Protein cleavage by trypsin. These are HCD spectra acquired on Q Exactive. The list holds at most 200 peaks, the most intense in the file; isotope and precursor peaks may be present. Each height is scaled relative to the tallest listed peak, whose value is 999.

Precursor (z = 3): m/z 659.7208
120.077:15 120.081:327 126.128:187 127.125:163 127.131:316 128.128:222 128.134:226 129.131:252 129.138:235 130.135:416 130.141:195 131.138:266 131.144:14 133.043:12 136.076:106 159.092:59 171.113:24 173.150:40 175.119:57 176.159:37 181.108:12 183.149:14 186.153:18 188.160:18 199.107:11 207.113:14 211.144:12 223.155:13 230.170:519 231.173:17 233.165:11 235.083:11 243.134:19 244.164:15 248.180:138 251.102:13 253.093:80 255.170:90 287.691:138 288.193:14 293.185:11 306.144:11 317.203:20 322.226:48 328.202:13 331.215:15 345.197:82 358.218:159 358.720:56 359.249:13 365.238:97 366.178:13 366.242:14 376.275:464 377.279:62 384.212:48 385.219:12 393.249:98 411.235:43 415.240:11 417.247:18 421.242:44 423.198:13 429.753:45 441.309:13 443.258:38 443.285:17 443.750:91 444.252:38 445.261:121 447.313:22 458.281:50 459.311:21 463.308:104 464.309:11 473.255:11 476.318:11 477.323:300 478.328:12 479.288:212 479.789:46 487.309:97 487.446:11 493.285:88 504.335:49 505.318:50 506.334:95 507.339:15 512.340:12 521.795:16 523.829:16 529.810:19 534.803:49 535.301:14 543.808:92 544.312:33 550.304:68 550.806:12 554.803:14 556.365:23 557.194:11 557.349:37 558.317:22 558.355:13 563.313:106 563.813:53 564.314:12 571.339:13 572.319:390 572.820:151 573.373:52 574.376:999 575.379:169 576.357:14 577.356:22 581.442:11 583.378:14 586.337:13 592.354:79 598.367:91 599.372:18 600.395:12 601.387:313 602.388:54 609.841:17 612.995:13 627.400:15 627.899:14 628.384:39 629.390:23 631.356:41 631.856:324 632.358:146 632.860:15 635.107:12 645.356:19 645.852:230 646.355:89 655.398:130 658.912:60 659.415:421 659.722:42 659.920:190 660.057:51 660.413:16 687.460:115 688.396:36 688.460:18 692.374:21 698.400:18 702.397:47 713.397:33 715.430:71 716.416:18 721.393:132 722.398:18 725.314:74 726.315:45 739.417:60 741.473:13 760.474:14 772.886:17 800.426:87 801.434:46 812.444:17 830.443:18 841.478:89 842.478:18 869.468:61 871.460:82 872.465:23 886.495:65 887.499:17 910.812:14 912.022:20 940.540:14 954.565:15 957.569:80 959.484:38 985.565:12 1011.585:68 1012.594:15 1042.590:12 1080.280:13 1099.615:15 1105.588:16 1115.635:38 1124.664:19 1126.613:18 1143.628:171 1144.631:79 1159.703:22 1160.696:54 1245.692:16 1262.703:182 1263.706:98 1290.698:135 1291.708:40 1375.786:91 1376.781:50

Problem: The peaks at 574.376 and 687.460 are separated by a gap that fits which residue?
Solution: They sit 113.084 apart, and that matches leucine or isoleucine (L/I) (residue mass 113.084).

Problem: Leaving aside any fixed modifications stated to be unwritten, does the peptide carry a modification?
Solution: Yes, a TMT 6/10/11-plex tag on the N-terminus and a TMT 6/10/11-plex tag on K14.

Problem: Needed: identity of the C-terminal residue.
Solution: It is lysine (K).

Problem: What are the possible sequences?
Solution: [TMT6plex]-TRLDNGVTGFIPTK[TMT6plex], near certain, 99%

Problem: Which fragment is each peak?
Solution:
immonium F: 120.081
reporter ion: 126.128
reporter ion: 127.125
reporter ion: 127.131
reporter ion: 128.128
reporter ion: 128.134
reporter ion: 129.131
reporter ion: 129.138
reporter ion: 130.135
reporter ion: 130.141
reporter ion: 131.138
reporter ion: 131.144
internal PT-28: 171.113
internal IP-28: 183.149
internal PT: 199.107
internal IP: 211.144
whole tag: 230.170
whole tag+i: 231.173
b2^2: 244.164
y3^2: 287.691
y3^2+i: 288.193
internal TGF: 306.144
b1: 331.215
b4^2: 358.218
b4^2+i: 358.720
y1-17: 359.249
y1: 376.275
y1+i: 377.279
internal RLD: 385.219
b5^2: 415.240
b6^2: 443.750
b6^2+i: 444.252
y2-18: 459.311
y2: 477.323
y2+i: 478.328
b7^2: 493.285
b8-18^2: 534.803
b8-18^2+i: 535.301
b8^2: 543.808
b8^2+i: 544.312
y3-18: 556.365
y3-17: 557.349
y3-17+i: 558.355
b9-18^2: 563.313
b9-18^2+i: 563.813
b9-18^2+2i: 564.314
b9^2: 572.319
b9^2+i: 572.820
y3: 574.376
y3+i: 575.379
b3-17: 583.378
b10^2: 645.852
b10^2+i: 646.355
prec^3: 659.722
prec^3+i: 660.057
y4: 687.460
y4+i: 688.460
b4-17: 698.400
b11^2: 702.397
b4: 715.430
b5-17: 812.444
b6-17: 869.468
b6: 886.495
b6+i: 887.499
a7: 957.569
b7: 985.565
a9: 1115.635
b9-17: 1126.613
b9: 1143.628
b9+i: 1144.631
y10-17: 1245.692
a10: 1262.703
a10+i: 1263.706
b10: 1290.698
b10+i: 1291.708
Likely co-fragmented peptide: [TMT6plex]-DLVAIEAK[TMT6plex], 2+, precursor 658.91. Ions: y2 447.313, b2 458.281, y3 576.357, b4 628.384, b5 741.473, y5 760.474